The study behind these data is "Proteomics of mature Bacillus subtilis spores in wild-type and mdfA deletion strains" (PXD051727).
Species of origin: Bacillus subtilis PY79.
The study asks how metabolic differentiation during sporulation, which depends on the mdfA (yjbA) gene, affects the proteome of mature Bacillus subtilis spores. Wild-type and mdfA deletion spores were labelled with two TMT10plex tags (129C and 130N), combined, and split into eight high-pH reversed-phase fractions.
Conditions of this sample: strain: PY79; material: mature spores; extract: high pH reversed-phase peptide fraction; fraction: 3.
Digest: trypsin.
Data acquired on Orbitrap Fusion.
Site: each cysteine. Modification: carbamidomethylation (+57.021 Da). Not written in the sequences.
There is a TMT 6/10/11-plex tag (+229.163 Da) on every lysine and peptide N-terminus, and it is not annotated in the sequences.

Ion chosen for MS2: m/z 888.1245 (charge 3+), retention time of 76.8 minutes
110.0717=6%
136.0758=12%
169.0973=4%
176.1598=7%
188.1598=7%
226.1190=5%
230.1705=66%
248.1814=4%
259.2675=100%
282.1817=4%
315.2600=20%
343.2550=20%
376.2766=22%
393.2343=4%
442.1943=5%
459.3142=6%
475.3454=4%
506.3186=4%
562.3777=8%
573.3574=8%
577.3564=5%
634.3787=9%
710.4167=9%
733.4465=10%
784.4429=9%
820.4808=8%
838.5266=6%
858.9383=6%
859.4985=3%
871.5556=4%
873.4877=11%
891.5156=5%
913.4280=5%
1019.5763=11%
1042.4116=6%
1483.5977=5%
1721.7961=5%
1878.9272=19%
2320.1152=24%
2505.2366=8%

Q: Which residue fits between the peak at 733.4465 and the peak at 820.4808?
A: The interval measures 87.0343 and matches serine (S), residue mass 87.0320.

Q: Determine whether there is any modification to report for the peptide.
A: Yes. Mods: oxidation on M18.

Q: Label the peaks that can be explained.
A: y1 (376.2766) | b1 (393.2343) | b2 (506.3186) | b3 (577.3564) | b4 (634.3787) | b5 (733.4465) | b6 (820.4808) | b7 (891.5156) | b8 (1019.5763) | y2-CH4SO (459.3142) | y3-CH4SO (573.3574) | y4-CH4SO (710.4167) | imm(H) (110.0717) | imm(Y) (136.0758) | intact tag (230.1705)

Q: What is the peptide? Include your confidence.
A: YLAGVSAQYESEVVYHNM[Oxidation]K
Confidence: 0.98